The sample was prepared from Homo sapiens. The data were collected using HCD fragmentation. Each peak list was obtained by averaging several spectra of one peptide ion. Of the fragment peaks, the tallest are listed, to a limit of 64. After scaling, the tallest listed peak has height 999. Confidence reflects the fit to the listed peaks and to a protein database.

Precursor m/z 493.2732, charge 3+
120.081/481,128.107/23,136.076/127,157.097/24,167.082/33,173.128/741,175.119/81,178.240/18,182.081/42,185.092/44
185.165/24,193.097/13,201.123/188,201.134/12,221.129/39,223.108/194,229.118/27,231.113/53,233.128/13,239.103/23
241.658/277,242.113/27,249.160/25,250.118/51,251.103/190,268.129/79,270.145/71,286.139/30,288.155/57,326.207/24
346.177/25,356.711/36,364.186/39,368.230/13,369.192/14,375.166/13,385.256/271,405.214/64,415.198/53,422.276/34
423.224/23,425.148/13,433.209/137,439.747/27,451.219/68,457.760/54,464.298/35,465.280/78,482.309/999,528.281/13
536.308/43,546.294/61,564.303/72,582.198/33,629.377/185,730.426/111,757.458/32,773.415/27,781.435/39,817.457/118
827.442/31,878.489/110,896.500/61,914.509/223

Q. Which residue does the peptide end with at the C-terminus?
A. R (arginine).

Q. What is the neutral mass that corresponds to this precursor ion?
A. That works out to 1476.798 Da: (m/z − 1.00728) × 3.

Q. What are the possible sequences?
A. SLSYIPSTFPPLR
Reliability: firm
Could also be: none

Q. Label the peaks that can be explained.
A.
120.081	imm(F)
136.076	imm(Y)
157.097	internal PS-CO
167.082	internal PS-H2O
173.128	a2
175.119	y1
185.092	internal PS
201.123	b2
223.108	internal SY-CO
241.658	y4++
251.103	internal SY
268.129	internal PST-H2O
270.145	b3-H2O
286.139	internal PST
288.155	b3
346.177	internal TFP
356.711	y6-H2O++
364.186	internal LSY
368.230	y3-NH3
385.256	y3
423.224	a4
433.209	b4-H2O
451.219	b4
457.760	y8++
464.298	y4-H2O
465.280	y4-NH3
482.309	y4
536.308	a5
546.294	b5-H2O
564.303	b5
629.377	y5
730.426	y6
817.457	y7
896.500	y8-H2O
914.509	y8

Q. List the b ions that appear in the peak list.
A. b2, b3, b4 and b5.